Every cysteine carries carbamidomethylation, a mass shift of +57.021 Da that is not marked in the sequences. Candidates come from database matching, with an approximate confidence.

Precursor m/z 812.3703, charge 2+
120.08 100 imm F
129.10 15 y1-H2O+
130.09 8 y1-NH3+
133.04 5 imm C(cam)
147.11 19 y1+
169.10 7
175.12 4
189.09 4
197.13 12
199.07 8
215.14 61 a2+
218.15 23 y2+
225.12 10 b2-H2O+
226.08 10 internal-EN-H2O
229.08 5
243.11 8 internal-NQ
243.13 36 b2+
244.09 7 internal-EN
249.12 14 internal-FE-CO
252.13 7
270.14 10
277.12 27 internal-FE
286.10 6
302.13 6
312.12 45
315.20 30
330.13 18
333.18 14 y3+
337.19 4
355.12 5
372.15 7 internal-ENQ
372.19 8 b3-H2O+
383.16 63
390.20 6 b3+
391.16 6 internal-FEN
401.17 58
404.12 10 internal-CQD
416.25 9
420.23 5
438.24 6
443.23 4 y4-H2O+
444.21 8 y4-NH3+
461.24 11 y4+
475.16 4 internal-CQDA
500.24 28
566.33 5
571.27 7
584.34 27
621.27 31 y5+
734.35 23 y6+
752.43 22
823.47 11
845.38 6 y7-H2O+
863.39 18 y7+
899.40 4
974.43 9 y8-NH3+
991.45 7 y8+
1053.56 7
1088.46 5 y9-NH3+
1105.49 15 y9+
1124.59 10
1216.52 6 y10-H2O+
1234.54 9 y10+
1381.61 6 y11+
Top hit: ELFENQELCQDAK - 50%; else ELFENQEICQDAK - 45%
Precursor neutral mass: 1622.726 Da

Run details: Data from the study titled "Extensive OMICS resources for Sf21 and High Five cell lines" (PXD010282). The study covers Spodoptera frugiperda and Trichoplusia ni. Experimental condition: strain: Sf21; material: cells; extract: tryptic peptides, high pH reversed-phase prefractionated; method: MaxQuant Andromeda peak list, HCD FTMS. Enzyme used for proteolysis: trypsin. Processing: isotope clusters collapsed and converted to charge 1; other peaks left as measured.